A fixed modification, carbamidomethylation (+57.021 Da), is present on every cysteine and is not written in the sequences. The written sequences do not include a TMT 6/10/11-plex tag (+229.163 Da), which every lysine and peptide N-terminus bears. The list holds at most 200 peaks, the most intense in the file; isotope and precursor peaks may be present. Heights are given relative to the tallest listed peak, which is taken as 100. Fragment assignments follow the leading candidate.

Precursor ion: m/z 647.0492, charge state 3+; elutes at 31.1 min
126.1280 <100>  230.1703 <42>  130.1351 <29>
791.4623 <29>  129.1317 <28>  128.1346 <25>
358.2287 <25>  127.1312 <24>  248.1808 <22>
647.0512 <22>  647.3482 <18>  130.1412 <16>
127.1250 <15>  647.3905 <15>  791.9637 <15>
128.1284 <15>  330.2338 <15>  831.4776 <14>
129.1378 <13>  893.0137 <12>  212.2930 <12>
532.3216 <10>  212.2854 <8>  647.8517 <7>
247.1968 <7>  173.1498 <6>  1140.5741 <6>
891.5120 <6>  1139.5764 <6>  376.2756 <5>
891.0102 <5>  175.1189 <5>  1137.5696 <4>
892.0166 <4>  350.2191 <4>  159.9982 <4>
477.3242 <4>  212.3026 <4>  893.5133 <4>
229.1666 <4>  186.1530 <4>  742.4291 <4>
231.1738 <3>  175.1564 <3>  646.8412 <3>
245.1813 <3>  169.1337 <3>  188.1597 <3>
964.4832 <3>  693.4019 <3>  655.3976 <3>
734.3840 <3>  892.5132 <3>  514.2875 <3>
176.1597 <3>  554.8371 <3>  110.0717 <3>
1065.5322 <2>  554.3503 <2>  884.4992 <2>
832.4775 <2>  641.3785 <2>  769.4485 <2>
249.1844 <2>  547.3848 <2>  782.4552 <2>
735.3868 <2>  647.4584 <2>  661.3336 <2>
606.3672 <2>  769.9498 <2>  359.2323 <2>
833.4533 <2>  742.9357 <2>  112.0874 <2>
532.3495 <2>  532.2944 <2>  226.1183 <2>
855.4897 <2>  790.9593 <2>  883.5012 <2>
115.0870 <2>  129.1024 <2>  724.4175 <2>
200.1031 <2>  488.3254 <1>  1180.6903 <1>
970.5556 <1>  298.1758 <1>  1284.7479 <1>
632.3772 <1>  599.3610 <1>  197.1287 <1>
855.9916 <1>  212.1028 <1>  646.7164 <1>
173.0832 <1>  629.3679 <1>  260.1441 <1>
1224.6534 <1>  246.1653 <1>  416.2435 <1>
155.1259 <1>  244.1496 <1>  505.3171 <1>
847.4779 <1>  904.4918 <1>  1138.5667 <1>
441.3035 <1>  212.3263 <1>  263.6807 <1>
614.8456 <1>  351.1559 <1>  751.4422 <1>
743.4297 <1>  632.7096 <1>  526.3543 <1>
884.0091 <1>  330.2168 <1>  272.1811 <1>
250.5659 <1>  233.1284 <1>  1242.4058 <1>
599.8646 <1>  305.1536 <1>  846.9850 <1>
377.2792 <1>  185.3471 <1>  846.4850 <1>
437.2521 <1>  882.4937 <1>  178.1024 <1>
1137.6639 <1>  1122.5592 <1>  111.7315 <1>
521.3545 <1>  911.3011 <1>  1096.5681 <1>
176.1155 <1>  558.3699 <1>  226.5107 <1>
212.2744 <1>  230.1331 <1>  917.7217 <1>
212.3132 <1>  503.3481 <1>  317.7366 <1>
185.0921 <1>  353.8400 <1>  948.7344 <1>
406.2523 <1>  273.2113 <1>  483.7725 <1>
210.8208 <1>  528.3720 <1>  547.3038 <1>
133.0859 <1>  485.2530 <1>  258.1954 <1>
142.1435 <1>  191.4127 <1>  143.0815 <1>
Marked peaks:
  126.1280 reporter ion
  230.1703 intact tag
  130.1351 reporter ion
  791.4623 y12^2+
  129.1317 reporter ion
  128.1346 reporter ion
  358.2287 b1
  127.1312 reporter ion
  647.0512 parent^3+
  130.1412 reporter ion
  127.1250 reporter ion
  647.3905 parent^3+ 13C
  791.9637 y12^2+ 13C
  128.1284 reporter ion
  330.2338 a1
  831.4776 y5
  129.1378 reporter ion
  376.2756 y1
  477.3242 y2
  742.4291 b5
  231.1738 intact tag 13C
  693.4019 y10^2+
  655.3976 b4
  554.8371 b8^2+
  554.3503 b3
  832.4775 y5 13C
  641.3785 parent-17^3+
  782.4552 y12-18^2+
  606.3672 y3
  359.2323 b1 13C
  112.0874 Imm-R-17
  724.4175 b5-18
  1180.6903 y8-17
  970.5556 y6-17
  298.1758 int(PVT)
  1284.7479 y9
  599.3610 y8^2+
  416.2435 y5^2+
  743.4297 b5 13C
  526.3543 a3
  599.8646 y8^2+ 13C
  377.2792 y1 13C
Proposed peptide: QPVTSPLRPQETK 0.99
Monoisotopic mass: 1938.1304 Da
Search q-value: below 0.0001
From protein: Methyl-accepting chemotaxis sensory transducer (Synpcc7942_1015, Q31PH4)
Location: 337-349
Precursor neutral mass: 1938.126 Da
Stretches of unproven order: P2-V3, P6-R8, P9-Q10

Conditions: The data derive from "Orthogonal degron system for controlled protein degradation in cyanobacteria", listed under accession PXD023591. Organism: Synechococcus elongatus PCC 7942 = FACHB-805. Acetone precipitation, TFE-assisted reduction/alkylation, trypsin/LysC digestion, C18 StageTip cleanup, TMT labelling and pooling; nanoLC C18 125-min gradient on Q Exactive HF-X, top-15 HCD DDA. Sample details: strain: PCC 7942; method: TMT labelling, nanoLC-MS/MS Q Exactive HF-X, HCD DDA; mixed conditions: uninduced, 2 h induced, 4 h induced degron system (3 replicates each). Protease: trypsin.